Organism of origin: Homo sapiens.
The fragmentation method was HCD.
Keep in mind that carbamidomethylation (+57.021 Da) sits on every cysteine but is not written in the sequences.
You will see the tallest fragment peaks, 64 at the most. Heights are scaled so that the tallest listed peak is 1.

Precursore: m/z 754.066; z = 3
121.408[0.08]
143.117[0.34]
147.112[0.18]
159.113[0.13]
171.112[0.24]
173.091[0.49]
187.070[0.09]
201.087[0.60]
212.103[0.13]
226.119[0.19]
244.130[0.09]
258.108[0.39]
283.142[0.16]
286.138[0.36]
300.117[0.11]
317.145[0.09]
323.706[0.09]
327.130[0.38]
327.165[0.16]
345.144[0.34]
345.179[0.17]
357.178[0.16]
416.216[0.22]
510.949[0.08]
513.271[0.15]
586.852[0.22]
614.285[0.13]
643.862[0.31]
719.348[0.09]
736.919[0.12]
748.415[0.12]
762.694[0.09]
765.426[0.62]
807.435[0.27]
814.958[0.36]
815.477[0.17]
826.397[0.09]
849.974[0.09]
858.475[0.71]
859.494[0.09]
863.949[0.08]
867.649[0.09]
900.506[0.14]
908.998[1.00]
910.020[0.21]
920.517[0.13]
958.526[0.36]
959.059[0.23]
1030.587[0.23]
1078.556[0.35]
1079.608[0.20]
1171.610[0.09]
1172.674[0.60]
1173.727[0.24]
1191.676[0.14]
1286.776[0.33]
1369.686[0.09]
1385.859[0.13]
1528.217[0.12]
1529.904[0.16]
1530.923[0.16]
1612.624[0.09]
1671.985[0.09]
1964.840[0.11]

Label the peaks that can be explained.
- 147.112: y1 +K
- 1172.674: y10
- 643.862: y11^2+ +N
- 736.919: y13^2+ +SV
- 765.426: y14^2+ +G
- 814.958: y15^2+ +V
- 858.475: y16^2+ +S
- 908.998: y17^2+ +T
- 958.526: y18^2+ +V
- 201.087: b2 +AE
- 258.108: b3 +G
- 345.144: b4 +S
- 327.130: b4-18
- 614.285: b7-18
- 173.091: a2
- 317.145: a4
- 187.070: EG internal
- 212.103: NP internal
- 226.119: GSV-18 internal
- 244.130: GSV internal
- 283.142: NPA internal
- 345.179: GSVT internal

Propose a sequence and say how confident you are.
AEGSVTSVGSVNPAENFRVLVK, 0.99

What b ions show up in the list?
b2, b3 and b4.

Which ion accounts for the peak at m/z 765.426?
m/z 765.426 corresponds to y14^2+, i.e. the last 14 residues (GSVNPAENFRVLVK), charge 2+.

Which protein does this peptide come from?
X-ray repair cross-complementing protein 5 (XRCC5, P13010), residues 582 to 603.